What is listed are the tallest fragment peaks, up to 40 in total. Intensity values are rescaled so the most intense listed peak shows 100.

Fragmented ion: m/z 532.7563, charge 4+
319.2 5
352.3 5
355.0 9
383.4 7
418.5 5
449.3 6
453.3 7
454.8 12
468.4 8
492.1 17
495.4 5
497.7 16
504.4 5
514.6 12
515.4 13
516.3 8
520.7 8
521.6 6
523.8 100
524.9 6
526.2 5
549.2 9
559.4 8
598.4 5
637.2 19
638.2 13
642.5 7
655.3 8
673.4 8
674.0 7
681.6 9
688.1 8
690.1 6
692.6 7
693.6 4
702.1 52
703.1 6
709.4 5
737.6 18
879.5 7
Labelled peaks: 702.1 (b14 2+), 637.2 (y5-H2O), 737.6 (b15 2+), 492.1 (b5-H2O or b15 3+), 355.0 (b4-H2O), 655.3 (y5), 468.4 (b14 3+), 673.4 (b13 2+), 520.7 (y10 2+), 453.3 (y3), 495.4 (b9 2+), 709.4 (y6-NH3)
Proposed peptide: DAEGHIIRPVADAGADSYDR [probable]
Modified residues: none
Formula: C89H138N28O33
Monoisotopic mass: 2126.9981 Da
Matched intensity: 35%
Precursor neutral mass: 2126.996 Da

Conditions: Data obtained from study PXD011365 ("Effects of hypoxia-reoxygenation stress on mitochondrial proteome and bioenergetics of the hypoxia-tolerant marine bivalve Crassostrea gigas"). The sample material stems from Magallana gigas. The sample: material: gill mitochondria; extract: phosphoprotein-enriched mitochondrial proteins. Proteolysis: trypsin. Expect fragment mass errors of up to 0.5 m/z.